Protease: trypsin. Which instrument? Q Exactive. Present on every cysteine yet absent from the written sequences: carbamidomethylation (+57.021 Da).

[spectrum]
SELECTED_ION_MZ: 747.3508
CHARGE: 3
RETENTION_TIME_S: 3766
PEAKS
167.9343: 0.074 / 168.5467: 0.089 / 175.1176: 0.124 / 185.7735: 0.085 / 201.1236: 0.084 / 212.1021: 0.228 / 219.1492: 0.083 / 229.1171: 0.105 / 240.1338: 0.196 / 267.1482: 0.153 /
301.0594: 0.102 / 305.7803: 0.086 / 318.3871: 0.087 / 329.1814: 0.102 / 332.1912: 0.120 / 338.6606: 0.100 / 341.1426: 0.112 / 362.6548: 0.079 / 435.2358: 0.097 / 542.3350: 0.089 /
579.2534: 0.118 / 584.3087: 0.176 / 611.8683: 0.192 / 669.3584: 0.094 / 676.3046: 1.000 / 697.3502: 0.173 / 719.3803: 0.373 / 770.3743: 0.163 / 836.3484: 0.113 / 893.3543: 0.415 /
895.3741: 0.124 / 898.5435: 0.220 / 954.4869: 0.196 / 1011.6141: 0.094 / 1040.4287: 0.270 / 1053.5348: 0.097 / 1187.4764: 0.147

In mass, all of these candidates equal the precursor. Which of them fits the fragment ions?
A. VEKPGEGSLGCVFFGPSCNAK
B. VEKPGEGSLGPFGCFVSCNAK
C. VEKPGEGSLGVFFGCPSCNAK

Select C (VEKPGEGSLGVFFGCPSCNAK).

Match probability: 0.99
Fragment assignments:
y3 332.1912
y5 579.2534
y6 676.3046
y6++ 338.6606
y8 893.3543
y9 1040.4287
b2 229.1171
b7 697.3502
b10 954.4869
a2 201.1236
a7 669.3584
PGEG internal 341.1426